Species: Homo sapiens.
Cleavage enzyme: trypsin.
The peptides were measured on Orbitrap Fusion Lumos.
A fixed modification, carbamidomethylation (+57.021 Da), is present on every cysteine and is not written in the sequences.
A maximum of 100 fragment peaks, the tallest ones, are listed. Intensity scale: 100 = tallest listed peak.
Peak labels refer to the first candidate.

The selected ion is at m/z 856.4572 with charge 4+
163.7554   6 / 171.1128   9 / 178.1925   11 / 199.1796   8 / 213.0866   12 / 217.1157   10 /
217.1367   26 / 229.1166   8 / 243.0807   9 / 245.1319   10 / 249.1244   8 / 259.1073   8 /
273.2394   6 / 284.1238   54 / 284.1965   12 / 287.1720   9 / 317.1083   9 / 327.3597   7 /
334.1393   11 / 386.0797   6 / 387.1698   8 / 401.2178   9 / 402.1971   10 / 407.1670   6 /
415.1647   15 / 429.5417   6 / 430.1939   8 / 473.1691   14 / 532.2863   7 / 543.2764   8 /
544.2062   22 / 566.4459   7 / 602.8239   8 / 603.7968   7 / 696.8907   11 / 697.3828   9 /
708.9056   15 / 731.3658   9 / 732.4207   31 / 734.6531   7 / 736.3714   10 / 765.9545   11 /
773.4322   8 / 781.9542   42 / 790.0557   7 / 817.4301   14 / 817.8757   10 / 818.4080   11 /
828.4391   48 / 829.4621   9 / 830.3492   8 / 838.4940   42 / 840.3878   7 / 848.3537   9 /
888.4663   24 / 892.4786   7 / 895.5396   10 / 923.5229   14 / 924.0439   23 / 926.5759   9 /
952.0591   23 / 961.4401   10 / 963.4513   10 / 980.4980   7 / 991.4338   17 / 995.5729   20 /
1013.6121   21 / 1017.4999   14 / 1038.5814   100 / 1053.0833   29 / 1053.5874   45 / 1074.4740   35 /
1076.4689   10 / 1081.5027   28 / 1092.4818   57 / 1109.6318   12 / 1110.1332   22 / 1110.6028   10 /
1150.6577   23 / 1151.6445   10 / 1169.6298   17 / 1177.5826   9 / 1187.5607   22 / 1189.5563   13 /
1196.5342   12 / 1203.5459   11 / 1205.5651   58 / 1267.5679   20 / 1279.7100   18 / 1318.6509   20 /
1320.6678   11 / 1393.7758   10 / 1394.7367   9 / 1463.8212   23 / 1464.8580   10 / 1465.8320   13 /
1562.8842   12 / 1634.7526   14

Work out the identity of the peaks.
ion	m/z
a2	217.1367
b2	245.1319
EGP internal	284.1238
GII internal	284.1965
DSGG internal	317.1083
y13++	732.4207
y14-NH3++	773.4322
y14++	781.9542
b15++	817.8757
y15++	838.4940
y8	926.5759
y18++	952.0591
b18++	980.4980
b8	991.4338
y19++	995.5729
y9	1013.6121
y20++	1053.0833
y20++ iso1	1053.5874
b9-H2O	1074.4740
b9	1092.4818
y21++	1109.6318
y21++ iso1	1110.1332
y10	1150.6577
b10-H2O	1187.5607
b10	1205.5651
y11	1279.7100
b11	1318.6509
y13	1463.8212
b15	1634.7526

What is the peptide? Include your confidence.
MLEGPHYYTILDSGGIIVAIEHSSRPINVIK 99%

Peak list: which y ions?
y8, y9, y10, y11, y13, y14, y15, y18, y19, y20 and y21.

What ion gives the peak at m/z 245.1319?
At m/z 245.1319: b2, corresponding to the first 2 residues (ML), charge 1+.